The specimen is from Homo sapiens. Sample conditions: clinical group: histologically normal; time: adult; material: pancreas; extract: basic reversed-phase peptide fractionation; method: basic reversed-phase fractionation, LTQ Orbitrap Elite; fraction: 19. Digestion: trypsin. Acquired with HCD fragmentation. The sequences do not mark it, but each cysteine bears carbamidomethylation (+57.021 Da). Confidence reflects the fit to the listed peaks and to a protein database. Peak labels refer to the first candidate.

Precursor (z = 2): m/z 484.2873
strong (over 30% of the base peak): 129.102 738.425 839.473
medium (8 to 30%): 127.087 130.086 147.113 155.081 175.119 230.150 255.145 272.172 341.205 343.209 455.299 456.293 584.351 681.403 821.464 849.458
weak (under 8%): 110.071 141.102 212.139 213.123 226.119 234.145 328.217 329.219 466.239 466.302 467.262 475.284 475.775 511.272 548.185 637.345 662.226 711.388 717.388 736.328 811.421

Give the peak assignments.
y1 (175.119); y2 (272.172); y3 (343.209); y4 (456.293); y5 (584.351); y6 (681.403); y6^2 (341.205); y7 (738.425); y8 (839.473); b2 (230.150); y2-NH3 (255.145); y8-H2O (821.464); b2-H2O (212.139); b2-NH3 (213.123); p-H2O^2 (475.284); p-NH3^2 (475.775); int(GP-CO) (127.087); int(GP) (155.081); int(PQ) (226.119)

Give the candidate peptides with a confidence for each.
#1 KTGPQLAPR - 0.99

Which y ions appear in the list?
y1, y2, y3, y4, y5, y6, y7 and y8.

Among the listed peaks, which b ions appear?
b2.

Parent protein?
FHF complex subunit HOOK-interacting protein 1A (FHIP1A, Q05DH4), residues 561 to 569.